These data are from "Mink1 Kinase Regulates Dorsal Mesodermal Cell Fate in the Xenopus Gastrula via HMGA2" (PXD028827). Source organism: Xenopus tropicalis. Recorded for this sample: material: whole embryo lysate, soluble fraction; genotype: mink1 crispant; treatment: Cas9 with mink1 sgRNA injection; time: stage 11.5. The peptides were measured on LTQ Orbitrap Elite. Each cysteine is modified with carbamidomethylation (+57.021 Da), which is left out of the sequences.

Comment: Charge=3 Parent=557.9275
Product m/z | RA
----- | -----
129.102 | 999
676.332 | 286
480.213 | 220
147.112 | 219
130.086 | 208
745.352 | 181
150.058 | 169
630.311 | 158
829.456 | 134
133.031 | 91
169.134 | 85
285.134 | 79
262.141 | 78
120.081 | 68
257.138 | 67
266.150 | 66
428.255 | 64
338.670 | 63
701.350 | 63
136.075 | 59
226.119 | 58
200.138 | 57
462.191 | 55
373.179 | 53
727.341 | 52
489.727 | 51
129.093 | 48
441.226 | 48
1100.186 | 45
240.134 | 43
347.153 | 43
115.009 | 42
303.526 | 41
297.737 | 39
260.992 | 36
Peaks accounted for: 129.102 -> y1-H2O; 130.086 -> y1-NH3; 147.112 -> y1; 200.138 -> int AK; 262.141 -> y2; 338.670 -> y6(2+); 373.179 -> y7-H3PO4(2+); 428.255 -> b4; 462.191 -> y4-H2O; 480.213 -> y4; 489.727 -> b9-H2O(2+); 630.311 -> b6; 676.332 -> y6; 701.350 -> b7; 745.352 -> y7-H3PO4; 829.456 -> b8
Call: KGEISDAKS[Phospho]PVSMDK - very high, 99%
Chemical formula: C66H115N18O28PS
Calculated mass: 1670.7587 Da
Matched intensity: 71%
Observed mass: 1670.761 Da